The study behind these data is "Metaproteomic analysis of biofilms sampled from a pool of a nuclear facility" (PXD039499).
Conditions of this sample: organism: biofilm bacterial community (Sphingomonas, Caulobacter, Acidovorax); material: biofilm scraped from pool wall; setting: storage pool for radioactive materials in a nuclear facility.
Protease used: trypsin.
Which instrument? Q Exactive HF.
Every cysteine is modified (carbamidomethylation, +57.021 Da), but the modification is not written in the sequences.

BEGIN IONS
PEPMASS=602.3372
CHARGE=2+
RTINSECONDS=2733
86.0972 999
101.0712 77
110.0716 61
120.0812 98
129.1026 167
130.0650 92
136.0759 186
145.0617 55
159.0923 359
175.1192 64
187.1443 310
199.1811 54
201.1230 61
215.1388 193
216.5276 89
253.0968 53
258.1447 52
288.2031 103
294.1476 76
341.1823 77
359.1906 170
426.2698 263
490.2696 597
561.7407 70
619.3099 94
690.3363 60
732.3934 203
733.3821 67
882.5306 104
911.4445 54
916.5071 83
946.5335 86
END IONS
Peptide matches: {"SGITLLEPVM[Oxidation]K": "99%"}
PTMs: oxidation on M10 | Chemical formula: C53H94N12O17S | Monoisotopic mass: 1202.6581 Da | Precursor mass error: +1.5 ppm | Matched intensity: 68% | Cleavages seen: 7 of 10 | Precursor neutral mass: 1202.660 Da
Explained peaks: [(86.0972, "Imm-L/I"), (490.2696, "y4+"), (187.1443, "IT-CO internal"), (426.2698, "y4-CH4SO+"), (732.3934, "y6+"), (215.1388, "IT internal"), (359.1906, "b4+"), (129.1026, "y1-H2O+"), (882.5306, "y8-CH4SO+"), (619.3099, "y5+"), (946.5335, "y8+"), (341.1823, "b4-H2O+"), (294.1476, "y2+"), (145.0617, "b2+"), (258.1447, "b3+")]